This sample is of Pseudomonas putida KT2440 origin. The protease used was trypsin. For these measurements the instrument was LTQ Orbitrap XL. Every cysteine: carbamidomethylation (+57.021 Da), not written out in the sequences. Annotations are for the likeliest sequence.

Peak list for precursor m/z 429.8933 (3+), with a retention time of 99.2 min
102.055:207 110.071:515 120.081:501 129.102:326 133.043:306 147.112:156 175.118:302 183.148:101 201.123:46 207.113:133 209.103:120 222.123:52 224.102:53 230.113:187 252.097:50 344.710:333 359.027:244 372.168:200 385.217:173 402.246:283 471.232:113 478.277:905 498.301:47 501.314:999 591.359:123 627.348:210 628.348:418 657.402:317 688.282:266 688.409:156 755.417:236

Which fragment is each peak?
y1 (175.118), y3 (402.246), y4 (501.314), y6 (657.402), b2 (209.103), b3 (372.168), b4 (471.232), b6 (688.282), y3-NH3 (385.217), imm H (110.071), imm C(cam) (133.043)

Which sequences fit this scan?
1) HAYVCGVVNLR: 99%

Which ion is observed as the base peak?
The identity of the m/z 501.314 peak is y4: the last 4 residues (VNLR), charge 1+.

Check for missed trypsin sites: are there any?
None.